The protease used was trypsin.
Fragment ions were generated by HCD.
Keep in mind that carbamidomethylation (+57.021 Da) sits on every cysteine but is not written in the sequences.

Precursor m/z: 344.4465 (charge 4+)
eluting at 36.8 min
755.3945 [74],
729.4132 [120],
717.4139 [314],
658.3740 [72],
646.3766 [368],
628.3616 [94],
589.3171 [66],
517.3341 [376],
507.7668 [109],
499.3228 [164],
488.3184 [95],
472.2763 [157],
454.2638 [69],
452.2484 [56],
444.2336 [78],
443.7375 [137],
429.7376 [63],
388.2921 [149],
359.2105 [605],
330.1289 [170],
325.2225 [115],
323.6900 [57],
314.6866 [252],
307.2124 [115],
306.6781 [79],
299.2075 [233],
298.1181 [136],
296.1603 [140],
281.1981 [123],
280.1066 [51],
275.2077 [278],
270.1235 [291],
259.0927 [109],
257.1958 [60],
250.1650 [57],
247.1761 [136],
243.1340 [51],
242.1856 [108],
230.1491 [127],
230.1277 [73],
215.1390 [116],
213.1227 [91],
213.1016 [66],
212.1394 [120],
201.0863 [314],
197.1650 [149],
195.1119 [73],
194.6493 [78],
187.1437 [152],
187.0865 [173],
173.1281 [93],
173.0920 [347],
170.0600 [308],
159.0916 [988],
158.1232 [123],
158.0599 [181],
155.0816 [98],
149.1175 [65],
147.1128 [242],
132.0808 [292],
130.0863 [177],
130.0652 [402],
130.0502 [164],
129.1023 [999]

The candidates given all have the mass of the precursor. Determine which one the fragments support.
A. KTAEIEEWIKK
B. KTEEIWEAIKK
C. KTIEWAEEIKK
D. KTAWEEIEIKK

KTIEWAEEIKK, candidate C. Totals of matched b and y ions: 5 for A, 5 for B, 12 for C and 6 for D.

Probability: 99%
Fragment ions: 147.11 -> y1 +K | 275.21 -> y2 +K | 388.29 -> y3 +I | 194.65 -> y3^2+ | 517.33 -> y4 +E | 646.38 -> y5 +E | 323.69 -> y5^2+ | 717.41 -> y6 +A | 359.21 -> y6^2+ | 452.25 -> y7^2+ +W | 230.15 -> b2 +KT | 472.28 -> b4 +IE | 129.10 -> y1-H2O | 130.09 -> y1-NH3 | 257.20 -> y2-H2O | 499.32 -> y4-H2O | 250.17 -> y4-H2O^2+ | 628.36 -> y5-H2O | 314.69 -> y5-H2O^2+ | 443.74 -> y7-NH3^2+ | 507.77 -> y8-H2O^2+ | 212.14 -> b2-H2O | 213.12 -> b2-NH3 | 325.22 -> b3-H2O | 454.26 -> b4-H2O | 173.09 -> AE-CO internal | 187.14 -> TI-CO internal | 201.09 -> AE internal | 215.14 -> TI internal | 242.19 -> IK internal | 243.13 -> IE internal | 259.09 -> EE internal | 330.13 -> AEE internal | 159.09 -> Imm-W